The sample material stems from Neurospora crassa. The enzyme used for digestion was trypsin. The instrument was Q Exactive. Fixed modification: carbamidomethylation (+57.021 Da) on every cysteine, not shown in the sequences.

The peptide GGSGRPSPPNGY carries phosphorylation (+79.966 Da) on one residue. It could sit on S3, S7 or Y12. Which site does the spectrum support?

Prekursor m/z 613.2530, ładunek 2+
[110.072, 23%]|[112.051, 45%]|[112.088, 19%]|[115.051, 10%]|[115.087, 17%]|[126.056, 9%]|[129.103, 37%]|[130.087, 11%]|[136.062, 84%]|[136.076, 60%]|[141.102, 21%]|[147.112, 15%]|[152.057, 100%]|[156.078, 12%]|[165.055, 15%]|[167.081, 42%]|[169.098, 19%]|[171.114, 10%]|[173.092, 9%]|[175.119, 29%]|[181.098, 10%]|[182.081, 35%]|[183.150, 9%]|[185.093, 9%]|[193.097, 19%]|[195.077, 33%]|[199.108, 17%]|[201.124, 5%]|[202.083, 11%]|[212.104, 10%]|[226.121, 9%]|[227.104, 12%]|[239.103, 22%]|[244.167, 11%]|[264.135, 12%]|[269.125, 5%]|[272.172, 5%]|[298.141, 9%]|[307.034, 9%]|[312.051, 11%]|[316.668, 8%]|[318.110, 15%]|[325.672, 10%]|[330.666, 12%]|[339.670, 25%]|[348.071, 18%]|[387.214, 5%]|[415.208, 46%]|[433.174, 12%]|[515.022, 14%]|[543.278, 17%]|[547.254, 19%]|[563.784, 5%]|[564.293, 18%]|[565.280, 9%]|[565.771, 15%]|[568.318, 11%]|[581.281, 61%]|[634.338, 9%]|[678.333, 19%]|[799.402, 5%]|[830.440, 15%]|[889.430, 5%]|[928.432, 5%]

The site of modification is S7; the peptide is GGSGRPS(ph)PPNGY. Ion(s) b3+ at 202.083 and b5+ at 415.208: match for S7, no match for S3. On the basis of y1+ at 182.081, y2+ at 239.103 and y5+ at 547.254, the site that fits is S7, not Y12.

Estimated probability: 0.99
Explained peaks: 112.09 [R-NH3 immonium], 115.05 [b2+], 136.08 [Y immonium], 182.08 [y1+], 202.08 [b3+], 239.10 [y2+], 269.13 [internal PNG], 339.67 [b8-H3PO4++], 387.21 [a5+], 415.21 [b5+], 433.17 [y4-NH3+], 547.25 [y5+], 581.28 [b7-H3PO4+], 678.33 [b8-H3PO4+], 889.43 [b10-H3PO4+]